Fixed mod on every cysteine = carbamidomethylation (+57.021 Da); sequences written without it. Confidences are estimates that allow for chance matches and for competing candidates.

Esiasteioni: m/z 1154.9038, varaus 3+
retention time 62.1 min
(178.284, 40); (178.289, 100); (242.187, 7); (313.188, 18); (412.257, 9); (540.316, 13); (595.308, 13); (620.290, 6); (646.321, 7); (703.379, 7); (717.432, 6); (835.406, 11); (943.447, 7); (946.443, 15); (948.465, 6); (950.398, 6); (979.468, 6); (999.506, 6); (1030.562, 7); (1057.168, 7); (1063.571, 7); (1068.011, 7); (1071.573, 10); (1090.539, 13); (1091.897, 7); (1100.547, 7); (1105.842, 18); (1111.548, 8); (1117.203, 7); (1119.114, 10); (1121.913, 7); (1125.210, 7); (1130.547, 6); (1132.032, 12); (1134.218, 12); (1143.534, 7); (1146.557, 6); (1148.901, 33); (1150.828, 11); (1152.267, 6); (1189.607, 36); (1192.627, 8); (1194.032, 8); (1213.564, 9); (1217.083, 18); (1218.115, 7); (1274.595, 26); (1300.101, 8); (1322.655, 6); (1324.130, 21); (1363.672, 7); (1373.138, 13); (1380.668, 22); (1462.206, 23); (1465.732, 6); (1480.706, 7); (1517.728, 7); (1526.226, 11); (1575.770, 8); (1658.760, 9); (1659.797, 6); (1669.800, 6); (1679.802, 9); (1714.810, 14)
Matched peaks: 646.321 = y5, 1090.539 = y9, 1373.138 = y24(2+), 717.432 = b6, 1669.800 = b15, 835.406 = b15(2+), 1148.901 = p-NH3(3+)
Putative IDs:
  KNFITLFTGNETSDTWFNAAIAMNKPWSEK selected as M+1 (prob. 45%)
Observed mass: 3461.690 Da (M+1 peak)

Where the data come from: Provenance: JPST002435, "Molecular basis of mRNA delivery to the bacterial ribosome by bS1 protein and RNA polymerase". The sample was taken from Escherichia coli. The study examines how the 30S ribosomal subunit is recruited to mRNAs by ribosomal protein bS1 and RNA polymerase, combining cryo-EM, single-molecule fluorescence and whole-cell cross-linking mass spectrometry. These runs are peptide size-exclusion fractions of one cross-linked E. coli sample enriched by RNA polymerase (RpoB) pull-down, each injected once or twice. Proteolytic enzyme: trypsin. These are HCD spectra acquired on Orbitrap Fusion Lumos.